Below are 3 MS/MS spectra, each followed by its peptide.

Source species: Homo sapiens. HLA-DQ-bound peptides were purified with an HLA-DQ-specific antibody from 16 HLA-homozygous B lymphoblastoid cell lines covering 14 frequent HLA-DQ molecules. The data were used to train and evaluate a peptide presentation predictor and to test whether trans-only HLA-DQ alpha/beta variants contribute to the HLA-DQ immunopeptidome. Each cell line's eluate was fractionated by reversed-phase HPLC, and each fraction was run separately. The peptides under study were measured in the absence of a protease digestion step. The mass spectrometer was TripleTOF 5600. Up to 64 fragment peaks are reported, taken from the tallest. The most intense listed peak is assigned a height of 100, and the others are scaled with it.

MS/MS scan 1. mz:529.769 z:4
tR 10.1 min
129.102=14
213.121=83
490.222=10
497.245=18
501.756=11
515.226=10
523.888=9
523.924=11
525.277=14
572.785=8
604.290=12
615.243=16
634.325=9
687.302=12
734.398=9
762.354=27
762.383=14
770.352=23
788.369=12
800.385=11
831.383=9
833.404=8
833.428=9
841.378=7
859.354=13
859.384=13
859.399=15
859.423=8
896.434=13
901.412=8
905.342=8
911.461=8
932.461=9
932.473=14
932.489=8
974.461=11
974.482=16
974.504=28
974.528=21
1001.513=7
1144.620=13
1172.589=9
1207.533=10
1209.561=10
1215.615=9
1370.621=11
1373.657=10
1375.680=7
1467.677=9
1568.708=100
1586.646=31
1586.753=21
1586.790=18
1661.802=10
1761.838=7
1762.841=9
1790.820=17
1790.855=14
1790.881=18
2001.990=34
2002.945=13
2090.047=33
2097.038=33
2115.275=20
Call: LPSRDSSGTAVAPENRHQPP
Probability correct: 90%
Bonds covered: 8 of 19
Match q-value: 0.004
Protein match: NEDD4-like E3 ubiquitin-protein ligase WWP2 (WWP2, O00308)
Taxon: Homo sapiens
Measured neutral mass: 2115.047 Da
Residues whose order the peaks leave open: P2-S7, V11-A12, P13-N15, R16-Q18
Explained peaks:
213.121: y2
525.277: parent-H2O(4+)
572.785: y10(2+)
634.325: y5
800.385: b8
859.423: y7-H2O
901.412: b9
974.482: y8
1144.620: y10
1215.615: y11
1373.657: y13
2002.945: y19

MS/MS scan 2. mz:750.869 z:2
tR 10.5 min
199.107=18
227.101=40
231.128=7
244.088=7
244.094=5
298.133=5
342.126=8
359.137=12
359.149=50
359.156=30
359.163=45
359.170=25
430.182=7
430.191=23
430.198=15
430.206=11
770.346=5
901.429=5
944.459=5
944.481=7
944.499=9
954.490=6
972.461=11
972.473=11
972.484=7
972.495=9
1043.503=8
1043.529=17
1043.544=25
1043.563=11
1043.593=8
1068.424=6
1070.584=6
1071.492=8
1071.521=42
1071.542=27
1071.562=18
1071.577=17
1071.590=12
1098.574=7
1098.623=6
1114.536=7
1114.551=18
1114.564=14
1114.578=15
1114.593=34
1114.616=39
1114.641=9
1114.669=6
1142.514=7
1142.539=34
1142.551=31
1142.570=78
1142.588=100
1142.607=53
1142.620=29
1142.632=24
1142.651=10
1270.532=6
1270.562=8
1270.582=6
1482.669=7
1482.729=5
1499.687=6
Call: LPSRDSSGTAVAPEN
Probability correct: 90%
Bonds covered: 4 of 14
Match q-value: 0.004
Protein match: NEDD4-like E3 ubiquitin-protein ligase WWP2 (WWP2, O00308)
Taxon: Homo sapiens
Measured neutral mass: 1499.723 Da
Residues whose order the peaks leave open: L1-T9, P13-N15
Explained peaks:
244.094: y2-H2O
342.126: y3-NH3
359.156: y3
430.191: y4
901.429: b9
944.481: a10
972.473: b10
1043.544: a11
1071.542: b11
1114.578: a12
1142.588: b12

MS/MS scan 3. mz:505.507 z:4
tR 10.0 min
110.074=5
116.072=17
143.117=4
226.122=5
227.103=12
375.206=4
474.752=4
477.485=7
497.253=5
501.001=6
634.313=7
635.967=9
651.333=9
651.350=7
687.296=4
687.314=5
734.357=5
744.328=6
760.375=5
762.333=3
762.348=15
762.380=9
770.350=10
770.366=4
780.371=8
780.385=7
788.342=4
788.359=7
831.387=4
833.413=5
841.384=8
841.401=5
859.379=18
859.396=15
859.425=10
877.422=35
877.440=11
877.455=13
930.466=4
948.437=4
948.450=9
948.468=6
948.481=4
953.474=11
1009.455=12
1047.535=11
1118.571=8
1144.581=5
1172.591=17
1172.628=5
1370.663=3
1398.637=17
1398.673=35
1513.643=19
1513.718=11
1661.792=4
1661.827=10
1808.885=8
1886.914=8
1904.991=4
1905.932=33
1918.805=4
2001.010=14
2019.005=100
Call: LPSRDSSGTAVAPENRHQP
Probability correct: 99%
Bonds covered: 9 of 18
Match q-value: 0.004
Protein match: NEDD4-like E3 ubiquitin-protein ligase WWP2 (WWP2, O00308)
Taxon: Homo sapiens
Measured neutral mass: 2017.999 Da
Residues whose order the peaks leave open: S3-T9, N15-Q18
Explained peaks:
110.074: imm(H)
116.072: y1
226.122: y2-H2O
227.103: y2-NH3
474.752: y8(2+)
497.253: internal PENR
501.001: parent-H2O(4+)
634.313: y5-NH3
635.967: y18(3+)
651.333: y5
762.380: y6-H2O
780.371: y6
859.425: y7-H2O
877.422: y7
930.466: y8-H2O
948.468: y8
953.474: y18(2+)
1047.535: y9
1118.571: y10
1808.885: y17
1886.914: b18-NH3
1905.932: y18
2019.005: parent